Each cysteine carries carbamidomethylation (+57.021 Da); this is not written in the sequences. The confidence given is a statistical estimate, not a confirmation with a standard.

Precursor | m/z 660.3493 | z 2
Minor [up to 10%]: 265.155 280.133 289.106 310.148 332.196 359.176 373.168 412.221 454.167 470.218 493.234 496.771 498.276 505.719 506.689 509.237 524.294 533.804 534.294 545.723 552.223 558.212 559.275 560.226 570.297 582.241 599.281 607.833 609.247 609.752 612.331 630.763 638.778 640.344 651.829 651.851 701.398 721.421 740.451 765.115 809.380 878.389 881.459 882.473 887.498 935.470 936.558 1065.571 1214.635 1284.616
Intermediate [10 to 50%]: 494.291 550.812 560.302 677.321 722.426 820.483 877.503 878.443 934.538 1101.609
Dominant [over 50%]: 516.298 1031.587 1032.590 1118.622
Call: SNSPGGVINFISK
Confidence in the match: 0.99
Formula: C58H94N16O19
Monoisotopic mass: 1318.6881 Da
Error: -3.1 ppm
Matched intensity: 47%
Observed mass: 1318.684 Da
Residues whose order the peaks leave open: S1-N2, I8-N9, F10-K13
Peak assignments:
- 494.29: y4
- 516.30: y10^2+
- 550.81: y11-H2O^2+
- 582.24: b7-NH3
- 599.28: b7
- 607.83: y12-H2O^2+
- 651.83: prec-NH3^2+
- 721.42: y6
- 809.38: b9-NH3
- 820.48: y7
- 877.50: y8
- 934.54: y9
- 1031.59: y10
- 1101.61: y11-NH3
- 1118.62: y11
- 1214.64: y12-H2O

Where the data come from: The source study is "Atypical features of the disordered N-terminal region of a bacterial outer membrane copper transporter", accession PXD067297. The biological source of the sample is Caulobacter vibrioides NA1000. Recorded for this sample: strain: NA1000; medium: PYE. Proteolytic enzyme: trypsin. Instrument = timsTOF Pro.